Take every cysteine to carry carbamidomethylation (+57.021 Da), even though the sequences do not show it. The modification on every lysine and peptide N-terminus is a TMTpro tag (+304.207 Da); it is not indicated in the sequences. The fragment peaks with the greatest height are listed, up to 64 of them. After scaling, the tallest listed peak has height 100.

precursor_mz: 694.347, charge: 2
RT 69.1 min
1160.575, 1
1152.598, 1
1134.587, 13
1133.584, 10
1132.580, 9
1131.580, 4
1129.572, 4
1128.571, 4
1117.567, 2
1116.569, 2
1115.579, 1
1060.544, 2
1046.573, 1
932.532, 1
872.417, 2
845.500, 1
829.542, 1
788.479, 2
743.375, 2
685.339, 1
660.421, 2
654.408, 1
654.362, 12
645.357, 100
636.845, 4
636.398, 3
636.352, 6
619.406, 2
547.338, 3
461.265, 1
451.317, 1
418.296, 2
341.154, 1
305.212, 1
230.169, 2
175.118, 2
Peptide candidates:
1. LELQGSNS(ph)R - 0.95
Calculated monoisotopic mass: 1386.6829 Da
Explained intensity: 58%
Backbone bonds with an ion: 8 of 8
Stretches of unproven order: none
Fragment matches: {"175.118": "y1", "305.212": "tag ion", "418.296": "b1", "547.338": "b2", "645.357": "parent-98^2+", "660.421": "b3", "685.339": "parent-18^2+", "743.375": "y7-98", "788.479": "b4", "845.500": "b5", "872.417": "y8-98", "932.532": "b6", "1046.573": "b7"}

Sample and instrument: Sample details: fraction: 6. Proteins were cut into peptides with trypsin. Ion dissociation was performed by HCD.